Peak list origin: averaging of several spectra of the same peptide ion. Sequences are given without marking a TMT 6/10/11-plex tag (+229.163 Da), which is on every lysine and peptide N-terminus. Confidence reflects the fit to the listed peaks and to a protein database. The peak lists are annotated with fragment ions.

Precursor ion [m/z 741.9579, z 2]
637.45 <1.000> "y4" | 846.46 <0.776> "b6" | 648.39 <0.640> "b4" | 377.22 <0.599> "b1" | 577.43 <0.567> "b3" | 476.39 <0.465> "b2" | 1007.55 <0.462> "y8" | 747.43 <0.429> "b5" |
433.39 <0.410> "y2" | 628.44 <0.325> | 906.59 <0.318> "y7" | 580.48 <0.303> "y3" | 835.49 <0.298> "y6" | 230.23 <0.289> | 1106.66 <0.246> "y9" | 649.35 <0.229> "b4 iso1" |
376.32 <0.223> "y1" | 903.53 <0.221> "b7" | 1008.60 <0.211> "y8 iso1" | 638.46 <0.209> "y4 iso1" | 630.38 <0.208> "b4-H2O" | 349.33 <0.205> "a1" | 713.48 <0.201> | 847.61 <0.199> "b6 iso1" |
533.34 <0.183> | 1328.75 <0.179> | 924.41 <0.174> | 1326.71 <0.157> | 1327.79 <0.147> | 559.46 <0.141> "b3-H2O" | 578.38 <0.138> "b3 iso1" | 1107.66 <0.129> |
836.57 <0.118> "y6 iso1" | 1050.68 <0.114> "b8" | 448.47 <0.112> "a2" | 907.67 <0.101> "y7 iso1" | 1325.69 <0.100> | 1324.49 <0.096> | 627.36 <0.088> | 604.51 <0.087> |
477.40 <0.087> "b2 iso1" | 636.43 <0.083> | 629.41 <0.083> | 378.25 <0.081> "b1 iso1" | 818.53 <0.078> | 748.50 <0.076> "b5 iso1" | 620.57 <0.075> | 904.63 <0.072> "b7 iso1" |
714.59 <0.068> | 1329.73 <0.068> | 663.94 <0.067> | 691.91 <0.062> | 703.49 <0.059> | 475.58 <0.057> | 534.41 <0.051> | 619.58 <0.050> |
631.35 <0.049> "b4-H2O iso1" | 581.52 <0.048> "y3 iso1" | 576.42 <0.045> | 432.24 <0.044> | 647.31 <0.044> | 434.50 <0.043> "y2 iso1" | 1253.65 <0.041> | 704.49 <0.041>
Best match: FVTAVVGFGK
Assignment confidence: almost certain
Next best: none close
PTMs: only the fixed ones | Stretches of unproven order: none

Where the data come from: Material from Zea mays was analysed. Fragmentation | CID. Fragment tolerance: 0.5 m/z.